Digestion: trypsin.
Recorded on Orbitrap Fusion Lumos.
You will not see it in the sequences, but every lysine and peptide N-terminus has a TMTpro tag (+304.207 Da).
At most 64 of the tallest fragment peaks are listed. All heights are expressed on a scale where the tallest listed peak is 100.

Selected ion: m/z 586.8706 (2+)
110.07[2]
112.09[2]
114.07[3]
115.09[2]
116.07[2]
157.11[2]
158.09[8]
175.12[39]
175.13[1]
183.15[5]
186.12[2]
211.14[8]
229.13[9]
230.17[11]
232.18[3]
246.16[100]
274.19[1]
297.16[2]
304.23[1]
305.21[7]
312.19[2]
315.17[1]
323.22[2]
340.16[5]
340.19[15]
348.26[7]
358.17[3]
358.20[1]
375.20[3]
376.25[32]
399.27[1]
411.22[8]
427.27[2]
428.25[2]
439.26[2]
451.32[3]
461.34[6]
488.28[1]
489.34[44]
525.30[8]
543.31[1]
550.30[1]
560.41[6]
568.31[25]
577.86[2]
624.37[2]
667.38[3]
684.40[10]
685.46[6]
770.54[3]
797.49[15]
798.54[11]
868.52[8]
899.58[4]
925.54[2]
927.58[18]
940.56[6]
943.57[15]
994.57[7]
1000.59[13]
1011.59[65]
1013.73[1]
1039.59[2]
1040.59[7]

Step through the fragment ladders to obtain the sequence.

Converting the precursor at m/z 586.8706 (2+) to neutral mass gives 1171.727 Da.

y ladder (C-terminus first), start = water + proton (19.018):
y1 175.12: +156.10 = R
y2 246.16: +71.04 = A
y3 375.20: +129.04 = E
y4 488.28: +113.08 = L/I
y6 684.40: +196.12 = a gap that may be P + V (this step gives no order)
y7 797.49: +113.09 = L/I
From the end of the y ladder to the whole peptide (MH+): 375.24 = A with the terminal +304.21

The b series is read from the N-terminus and starts from a proton (1.007):
b1 376.25: +375.24 = A with the terminal +304.21
b2 489.34: +113.09 = L/I
b4 685.46: +196.12 = a gap that may be P + V (this step gives no order)
b5 798.54: +113.08 = L/I
b6 927.58: +129.04 = E
Spacing between the final b ion and MH+ minus water: 227.14 = a gap that may be A + R, or L/I + N, or Q + V (this step gives no order)

These singly charged ions give only part of the sequence: AL<196.12>LEAR. I and L are not distinguished.

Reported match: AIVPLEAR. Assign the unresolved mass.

VP weighs 196.121, for the gap of 196.12.
Whole peptide: calculated 1171.725 Da, measured 1171.727.

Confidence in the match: 99%
Interpreted peaks: y1 (175.12), y2 (246.16), y3 (375.20), y4 (488.28), y6 (684.40), y7 (797.49), b1 (376.25), b2 (489.34), b4 (685.46), b5 (798.54), b6 (927.58), y1-H2O (157.11), y1-NH3 (158.09), y2-NH3 (229.13), y3-NH3 (358.17), y5-NH3 (568.31), y6-NH3 (667.38), a1 (348.26), a2 (461.34), a3 (560.41), a5 (770.54), a6 (899.58), precursor-H2O++ (577.86), int(PL-CO) (183.15), int(PL) (211.14), int(PLE) (340.19), int(PLEA) (411.22), int(VPLE) (439.26), imm R-NH3 (112.09), whole tag (305.21)